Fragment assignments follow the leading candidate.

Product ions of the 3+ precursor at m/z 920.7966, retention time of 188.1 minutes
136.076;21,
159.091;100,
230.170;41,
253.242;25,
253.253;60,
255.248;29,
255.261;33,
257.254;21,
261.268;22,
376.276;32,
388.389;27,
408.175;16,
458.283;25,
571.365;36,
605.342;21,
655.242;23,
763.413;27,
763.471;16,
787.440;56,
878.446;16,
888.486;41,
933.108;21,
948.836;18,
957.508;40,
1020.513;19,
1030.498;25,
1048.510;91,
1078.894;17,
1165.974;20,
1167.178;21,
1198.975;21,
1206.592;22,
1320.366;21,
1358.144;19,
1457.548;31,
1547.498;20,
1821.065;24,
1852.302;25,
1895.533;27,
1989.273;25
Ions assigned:
  376.276 y1 +K[TMT6plex]
  605.342 y3 +ND
  763.413 y5 +GT
  878.446 y6 +D
  458.283 b2 +[TMT6plex]-EV
  571.365 b3 +L
  787.440 b5 +TD
  888.486 b6 +T
  1048.510 b7 +C[Carbamidomethyl]
  1030.498 b7-H2O
  136.076 imm(Y)
  159.091 imm(W)
  230.170 intact tag
Candidate sequences: {"[TMT6plex]-EVLTDTC[Carbamidomethyl]WALSYLTDGTNDK[TMT6plex]": "90%"}
Mods: a TMT 6/10/11-plex tag on the N-terminus, carbamidomethylation on C7 and a TMT 6/10/11-plex tag on K20 | Formula: C115[13C]8H192N26[15N]2O41S | Monoisotopic mass: 2759.3730 Da | Mass error: -1.8 ppm | Intensity explained: 45% | Species: Mytilus galloprovincialis

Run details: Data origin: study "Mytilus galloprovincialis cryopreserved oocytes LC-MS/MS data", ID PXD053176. Organism(s): Mytilus galloprovincialis. Sample details: material: oocytes; multiplexed conditions: seawater control, DMSO 1.5 M, ethylene glycol 1.5 M, each cryoprotectant with flash freezing or monitored slow freezing; fraction: 5. The peptides come from proteins digested with trypsin. Measurements were performed with LTQ Orbitrap Elite as the instrument.